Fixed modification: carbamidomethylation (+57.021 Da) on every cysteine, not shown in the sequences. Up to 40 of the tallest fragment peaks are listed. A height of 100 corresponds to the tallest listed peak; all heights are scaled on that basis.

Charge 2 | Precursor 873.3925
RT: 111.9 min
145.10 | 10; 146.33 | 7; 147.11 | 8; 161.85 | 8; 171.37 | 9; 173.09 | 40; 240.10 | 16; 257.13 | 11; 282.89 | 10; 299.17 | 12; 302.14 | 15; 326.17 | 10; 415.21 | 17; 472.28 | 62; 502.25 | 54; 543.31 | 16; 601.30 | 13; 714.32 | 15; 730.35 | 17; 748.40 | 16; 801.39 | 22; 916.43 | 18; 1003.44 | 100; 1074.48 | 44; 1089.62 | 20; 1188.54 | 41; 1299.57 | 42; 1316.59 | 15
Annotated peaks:
- 1003.44: y9
- 502.25: y4
- 1074.48: y10
- 1299.57: y12-NH3
- 1188.54: y11
- 173.09: b2
- 801.39: y7
- 916.43: y8
- 415.21: y3
- 730.35: y6
- 714.32: y13-NH3++
- 302.14: b3
- 1316.59: y12
- 601.30: y5
- 257.13: internal QQ
- 145.10: a2
- 147.11: y1
Shortlist: {"TAEQQNASDAEVSHMK": "99%"}
Mods: none
Molecular formula: C69H112N22O29S
Intensity explained: 72%
Bonds covered: 13 of 15
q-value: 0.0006
Residues the ladder does not order: T1-A2, H14-M15

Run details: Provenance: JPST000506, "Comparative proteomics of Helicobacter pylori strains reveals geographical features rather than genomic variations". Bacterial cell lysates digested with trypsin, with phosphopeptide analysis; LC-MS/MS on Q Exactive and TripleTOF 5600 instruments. Recorded for this sample: organism: Helicobacter pylori. Peptides were generated by digestion with trypsin.